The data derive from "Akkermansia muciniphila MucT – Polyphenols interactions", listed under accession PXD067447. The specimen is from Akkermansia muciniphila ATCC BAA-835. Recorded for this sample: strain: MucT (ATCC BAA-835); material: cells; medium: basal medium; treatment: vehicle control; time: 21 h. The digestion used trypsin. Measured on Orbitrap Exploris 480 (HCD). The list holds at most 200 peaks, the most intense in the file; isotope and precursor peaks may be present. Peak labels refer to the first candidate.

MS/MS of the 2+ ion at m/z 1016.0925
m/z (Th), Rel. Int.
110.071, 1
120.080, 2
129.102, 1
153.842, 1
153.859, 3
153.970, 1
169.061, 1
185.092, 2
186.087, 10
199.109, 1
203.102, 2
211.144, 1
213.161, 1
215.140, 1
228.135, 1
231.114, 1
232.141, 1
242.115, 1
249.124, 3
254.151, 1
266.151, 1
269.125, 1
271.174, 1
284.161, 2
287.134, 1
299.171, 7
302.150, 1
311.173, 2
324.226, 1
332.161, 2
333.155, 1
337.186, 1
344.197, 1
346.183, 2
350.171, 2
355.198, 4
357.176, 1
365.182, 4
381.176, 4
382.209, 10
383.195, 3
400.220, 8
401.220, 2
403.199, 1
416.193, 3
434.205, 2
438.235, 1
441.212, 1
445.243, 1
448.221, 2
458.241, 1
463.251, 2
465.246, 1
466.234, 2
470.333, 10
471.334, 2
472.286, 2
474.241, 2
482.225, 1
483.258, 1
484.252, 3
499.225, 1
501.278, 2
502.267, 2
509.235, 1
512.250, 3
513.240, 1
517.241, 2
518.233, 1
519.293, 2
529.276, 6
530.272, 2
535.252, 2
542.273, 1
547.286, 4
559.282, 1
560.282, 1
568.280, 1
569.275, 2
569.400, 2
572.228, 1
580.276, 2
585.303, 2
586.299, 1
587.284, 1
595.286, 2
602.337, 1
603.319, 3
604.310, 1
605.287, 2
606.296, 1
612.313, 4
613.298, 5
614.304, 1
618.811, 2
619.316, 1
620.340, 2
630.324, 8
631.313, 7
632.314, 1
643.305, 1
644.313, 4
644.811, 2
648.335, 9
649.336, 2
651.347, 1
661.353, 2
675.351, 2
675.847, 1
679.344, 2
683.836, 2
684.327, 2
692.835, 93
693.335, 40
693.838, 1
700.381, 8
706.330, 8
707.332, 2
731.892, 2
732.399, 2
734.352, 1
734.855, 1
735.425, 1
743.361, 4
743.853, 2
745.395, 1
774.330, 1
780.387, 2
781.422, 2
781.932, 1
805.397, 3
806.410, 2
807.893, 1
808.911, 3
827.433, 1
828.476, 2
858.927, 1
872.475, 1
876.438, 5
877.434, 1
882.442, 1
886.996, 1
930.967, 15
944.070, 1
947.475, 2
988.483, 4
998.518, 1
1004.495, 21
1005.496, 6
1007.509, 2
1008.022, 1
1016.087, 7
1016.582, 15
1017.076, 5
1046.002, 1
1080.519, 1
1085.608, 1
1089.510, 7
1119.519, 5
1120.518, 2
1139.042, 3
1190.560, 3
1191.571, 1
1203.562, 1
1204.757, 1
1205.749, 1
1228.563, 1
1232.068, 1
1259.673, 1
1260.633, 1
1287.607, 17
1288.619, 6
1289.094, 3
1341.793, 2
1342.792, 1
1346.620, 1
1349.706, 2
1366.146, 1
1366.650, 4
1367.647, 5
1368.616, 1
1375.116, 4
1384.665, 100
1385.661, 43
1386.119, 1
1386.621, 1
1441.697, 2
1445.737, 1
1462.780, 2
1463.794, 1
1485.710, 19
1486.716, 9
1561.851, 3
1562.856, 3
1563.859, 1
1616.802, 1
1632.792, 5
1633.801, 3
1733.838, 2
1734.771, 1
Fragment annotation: 470.333 is y4, 569.400 is y5, 1204.757 is y12, 1341.793 is y13, 828.476 is y16++, 213.161 is b2, 463.251 is b4, 827.433 is b7, 618.811 is b12++, 1349.706 is b13, 675.351 is b13++, 1462.780 is b14, 731.892 is b14++, 1561.851 is b15, 781.422 is b15++, 129.102 is y1-H2O, 445.243 is b4-H2O, 559.282 is b5-H2O, 484.252 is b9-H2O++, 1445.737 is b14-NH3, 1016.087 is p++, 110.071 is imm H, 471.334 is y4 M+1, 560.282 is b5-H2O M+1, 619.316 is b12++ M+1, 675.847 is b13++ M+1, 732.399 is b14++ M+1, 1016.582 is p++ M+1, 1017.076 is p++ M+2, 1342.792 is y13 M+1, 1463.794 is b14 M+1, 1562.856 is b15 M+1, 1563.859 is b15 M+2
Proposed peptides:
- IVYSNLHGTGGHIIVPLLK [90%]
PTMs: none | Chemical formula: C95H155N25O24 | Theoretical neutral mass: 2030.1677 Da | Precursor mass error: +1.4 ppm | Intensity explained: 10% | Cleavages seen: 9 of 18 | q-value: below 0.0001 | Protein: Phosphoglucomutase/phosphomannomutase alpha/beta/alpha domain I (Amuc_0155, B2ULV5) | Residues: 279-297 | Protein's organism: Akkermansia muciniphila
Another precursor seems to contribute: ANLTFTPPADGAAVTMQNGR (2+), giving 186.087 is b2, 232.141 is y2, 299.171 is b3, 346.183 is y3, 400.220 is b4, 474.241 is y4, 547.286 is b5, 648.335 is b6, 706.330 is y6, 805.397 is y7, 876.438 is y8, 947.475 is y9, 1004.495 is y10, 1119.519 is y11, 1190.560 is y12, 1287.607 is y13, 1384.665 is y14, 1485.710 is y15